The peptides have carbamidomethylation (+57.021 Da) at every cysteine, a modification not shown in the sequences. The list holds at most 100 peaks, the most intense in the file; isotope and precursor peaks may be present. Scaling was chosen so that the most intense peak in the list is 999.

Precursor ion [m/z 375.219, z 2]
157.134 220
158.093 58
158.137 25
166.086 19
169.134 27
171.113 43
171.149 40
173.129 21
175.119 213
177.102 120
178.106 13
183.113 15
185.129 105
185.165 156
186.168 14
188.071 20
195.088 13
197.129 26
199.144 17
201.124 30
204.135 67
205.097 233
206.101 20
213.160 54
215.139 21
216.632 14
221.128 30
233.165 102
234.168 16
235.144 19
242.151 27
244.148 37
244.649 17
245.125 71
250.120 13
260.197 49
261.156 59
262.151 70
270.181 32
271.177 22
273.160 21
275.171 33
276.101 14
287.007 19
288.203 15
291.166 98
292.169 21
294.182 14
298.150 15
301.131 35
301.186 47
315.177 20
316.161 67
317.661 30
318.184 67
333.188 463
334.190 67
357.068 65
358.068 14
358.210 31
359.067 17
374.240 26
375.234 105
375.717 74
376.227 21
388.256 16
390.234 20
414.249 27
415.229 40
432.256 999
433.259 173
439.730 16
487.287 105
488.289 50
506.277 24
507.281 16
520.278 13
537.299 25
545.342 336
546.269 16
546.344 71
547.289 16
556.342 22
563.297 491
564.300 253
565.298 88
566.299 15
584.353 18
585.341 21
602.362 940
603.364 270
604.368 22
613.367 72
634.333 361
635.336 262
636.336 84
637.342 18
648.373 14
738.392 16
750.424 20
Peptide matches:
* FGIVASR (prob. 99%)
Explained intensity: 53%
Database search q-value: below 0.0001
Measured neutral mass: 748.423 Da
Peak labels:
175.119  y1+
262.151  y2+
333.188  y3+
432.256  y4+
216.632  y4++
545.342  y5+
602.362  y6+
205.097  b2+
318.184  b3+
158.093  y1-NH3+
245.125  y2-NH3+
315.177  y3-H2O+
316.161  y3-NH3+
414.249  y4-H2O+
415.229  y4-NH3+
584.353  y6-H2O+
585.341  y6-NH3+
177.102  a2+
171.113  int GI
270.181  int GIV
178.106  a2+ 13C
206.101  b2+ 13C
334.190  y3+ 13C
433.259  y4+ 13C
546.344  y5+ 13C
603.364  y6+ 13C
604.368  y6+ 13C2
Probably co-isolated: IVYHGPALAGK, charge 3, m/z 375.89; its peaks: y2+ 204.135, b2+ 213.160, y3+ 275.171, y4+ 388.256, y6+ 556.342, y7+ 613.367, b7+ 738.392, y8+ 750.424

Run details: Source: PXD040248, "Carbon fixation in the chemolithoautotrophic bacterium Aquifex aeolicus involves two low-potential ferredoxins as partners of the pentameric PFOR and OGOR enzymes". Species: Aquifex aeolicus. Recorded for this sample: strain: VF5; material: cells; medium: SME mineral medium with thiosulfate under H2/CO2; time: late exponential phase; extract: total protein extract (5% SDS), S-Trap digestion. Protease for the digest: trypsin. MS/MS on Q Exactive, fragmentation by HCD.